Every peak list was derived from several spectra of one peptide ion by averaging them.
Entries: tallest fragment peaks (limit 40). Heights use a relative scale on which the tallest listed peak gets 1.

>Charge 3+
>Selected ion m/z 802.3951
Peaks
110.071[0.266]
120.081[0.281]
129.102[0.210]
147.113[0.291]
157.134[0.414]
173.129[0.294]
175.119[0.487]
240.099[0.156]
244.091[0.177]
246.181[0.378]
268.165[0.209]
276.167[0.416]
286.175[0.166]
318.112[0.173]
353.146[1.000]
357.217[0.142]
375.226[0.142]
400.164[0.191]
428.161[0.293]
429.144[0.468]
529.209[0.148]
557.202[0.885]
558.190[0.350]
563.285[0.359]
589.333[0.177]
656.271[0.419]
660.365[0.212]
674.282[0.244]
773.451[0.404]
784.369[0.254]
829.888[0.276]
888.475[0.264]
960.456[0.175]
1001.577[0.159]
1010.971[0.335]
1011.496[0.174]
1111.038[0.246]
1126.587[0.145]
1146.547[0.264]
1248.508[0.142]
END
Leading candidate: IATVTNFPHGNDDIDIALAETR and a sodium ion in place of a proton (+21.982 Da), position not fixed by the fragments
Est. probability: 99%
Organism: Escherichia coli
Annotation: y1+ = 175.119 | y2+ = 276.167 | y5+ = 589.333 | y6+ = 660.365 | y7+ = 773.451 | y8+ = 888.475 | y9+ = 1001.577 | y15++ = 829.888 | y17++ = 960.456 | y18++ = 1010.971 | y20++ = 1111.038 | y21++ = 1146.547 | b3+ = 286.175 | b3-H2O+ = 268.165 | a2+ = 157.134 | H immonium = 110.071 | F immonium = 120.081

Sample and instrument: The sample was prepared from Escherichia coli. Peptide fragmentation: HCD.